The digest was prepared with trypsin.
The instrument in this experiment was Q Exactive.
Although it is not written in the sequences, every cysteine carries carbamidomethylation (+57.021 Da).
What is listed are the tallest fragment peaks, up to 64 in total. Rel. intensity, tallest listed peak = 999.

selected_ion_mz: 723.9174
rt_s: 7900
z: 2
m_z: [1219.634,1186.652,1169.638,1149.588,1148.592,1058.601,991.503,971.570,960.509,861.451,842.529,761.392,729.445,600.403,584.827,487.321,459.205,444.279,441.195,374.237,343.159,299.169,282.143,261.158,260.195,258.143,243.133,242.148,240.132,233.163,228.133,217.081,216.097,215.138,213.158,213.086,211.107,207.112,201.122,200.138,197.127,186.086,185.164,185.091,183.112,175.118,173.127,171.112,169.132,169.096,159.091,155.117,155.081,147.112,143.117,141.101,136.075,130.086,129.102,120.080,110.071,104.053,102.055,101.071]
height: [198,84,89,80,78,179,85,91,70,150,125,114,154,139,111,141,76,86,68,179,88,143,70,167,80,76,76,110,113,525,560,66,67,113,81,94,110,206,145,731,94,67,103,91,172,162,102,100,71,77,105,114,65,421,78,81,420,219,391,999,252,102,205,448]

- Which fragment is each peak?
  147.112 y(1), 260.195 y(2), 374.237 y(3), 487.321 y(4), 600.403 y(5), 729.445 y(6), 842.529 y(7), 971.570 y(8), 1058.601 y(9), 1186.652 y(10), 261.158 b(2), 129.102 y(1)-H2O, 130.086 y(1)-NH3, 1169.638 y(10)-NH3, 584.827 y(10)-H2O(2+), 233.163 a(2), 459.205 internal SELE, 101.071 immonium Q, 102.055 immonium E, 120.080 immonium F

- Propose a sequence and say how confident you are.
  FLQSELEIINLK [confident]
Apparently also in the isolation window: NLASTVTEEILEK/2 at m/z 723.89, with 228.133 b(2), 299.169 b(3), 861.451 y(7), 1148.592 y(10), 1219.634 y(11)